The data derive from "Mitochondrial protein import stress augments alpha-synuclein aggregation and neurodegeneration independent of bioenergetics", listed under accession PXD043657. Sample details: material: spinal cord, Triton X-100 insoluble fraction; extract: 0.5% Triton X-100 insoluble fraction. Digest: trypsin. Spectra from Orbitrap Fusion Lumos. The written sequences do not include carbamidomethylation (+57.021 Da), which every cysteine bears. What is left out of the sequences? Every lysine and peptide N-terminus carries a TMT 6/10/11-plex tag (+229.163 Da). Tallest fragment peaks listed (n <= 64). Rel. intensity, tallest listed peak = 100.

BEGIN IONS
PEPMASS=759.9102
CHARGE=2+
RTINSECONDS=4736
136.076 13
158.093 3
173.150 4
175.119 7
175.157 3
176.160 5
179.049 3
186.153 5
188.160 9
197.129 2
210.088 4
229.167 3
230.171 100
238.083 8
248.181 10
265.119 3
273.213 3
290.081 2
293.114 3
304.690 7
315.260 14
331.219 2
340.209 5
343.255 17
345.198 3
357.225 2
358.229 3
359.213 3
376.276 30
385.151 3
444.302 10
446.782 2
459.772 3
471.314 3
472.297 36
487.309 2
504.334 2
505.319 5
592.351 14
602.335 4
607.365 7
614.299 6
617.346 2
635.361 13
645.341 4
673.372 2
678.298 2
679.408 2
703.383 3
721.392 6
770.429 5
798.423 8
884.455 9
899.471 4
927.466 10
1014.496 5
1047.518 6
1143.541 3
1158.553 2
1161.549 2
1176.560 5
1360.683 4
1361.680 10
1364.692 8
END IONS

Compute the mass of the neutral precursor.
1517.806 Da, obtained as 2 × (m/z − 1.00728).

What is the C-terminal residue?
Residue: lysine (K).

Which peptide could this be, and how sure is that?
LEYYESEK
Match confidence: 0.99

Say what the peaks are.
136.076 immonium Y
230.171 whole tag
265.119 int. EY-CO
293.114 int. EY
315.260 a1
343.255 b1
376.276 y1
444.302 a2
472.297 b2
487.309 y2-H2O
505.319 y2
592.351 y3
607.365 a3
617.346 b3-H2O
635.361 b3
703.383 y4-H2O
721.392 y4
770.429 a4
798.423 b4
884.455 y5
899.471 a5
927.466 b5
1014.496 b6
1047.518 y6
1143.541 b7
1158.553 y7-H2O
1176.560 y7

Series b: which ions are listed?
b1, b2, b3, b4, b5, b6 and b7.

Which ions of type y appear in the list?
y1, y2, y3, y4, y5, y6 and y7.

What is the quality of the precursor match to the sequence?
The theoretical value, m/z 759.9082, yields a relative error of +2.6 ppm.